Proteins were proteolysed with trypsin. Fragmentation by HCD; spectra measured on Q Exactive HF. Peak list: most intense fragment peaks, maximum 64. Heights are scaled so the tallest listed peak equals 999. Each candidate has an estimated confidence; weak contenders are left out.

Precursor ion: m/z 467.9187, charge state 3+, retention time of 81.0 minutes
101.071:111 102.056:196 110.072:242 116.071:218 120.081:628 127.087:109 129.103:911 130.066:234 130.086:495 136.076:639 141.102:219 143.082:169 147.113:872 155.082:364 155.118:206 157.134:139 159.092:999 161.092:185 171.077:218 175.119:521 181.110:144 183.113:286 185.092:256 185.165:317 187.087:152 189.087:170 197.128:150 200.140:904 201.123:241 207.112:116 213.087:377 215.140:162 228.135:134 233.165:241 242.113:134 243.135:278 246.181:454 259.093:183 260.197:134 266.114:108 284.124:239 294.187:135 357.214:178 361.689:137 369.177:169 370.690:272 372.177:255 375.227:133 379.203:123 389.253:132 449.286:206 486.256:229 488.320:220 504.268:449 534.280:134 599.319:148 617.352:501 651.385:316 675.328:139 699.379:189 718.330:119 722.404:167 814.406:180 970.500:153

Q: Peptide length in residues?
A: It contains 12 residues.

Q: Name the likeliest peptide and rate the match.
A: KLEGNGWIEEVK
Match confidence: 99%
Lower-ranked matches: none close

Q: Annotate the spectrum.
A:
imm(W): 159.092
y1-H2O: 129.103
y1: 147.113
y5: 617.352
y1-NH3: 130.086
y2: 246.181
y4: 504.268
int. IEE: 372.177
y4-H2O: 486.256
imm(E): 102.056
y3-H2O: 357.214
b6: 599.319
y3: 375.227

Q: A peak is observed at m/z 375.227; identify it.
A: Assignment for m/z 375.227: y3, i.e. the last 3 residues (EVK), charge 1+.

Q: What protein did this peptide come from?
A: Nose resistant-to-fluoxetine protein N-terminal domain-containing protein (oac-14, Q19239, Caenorhabditis elegans), residues 689 to 700.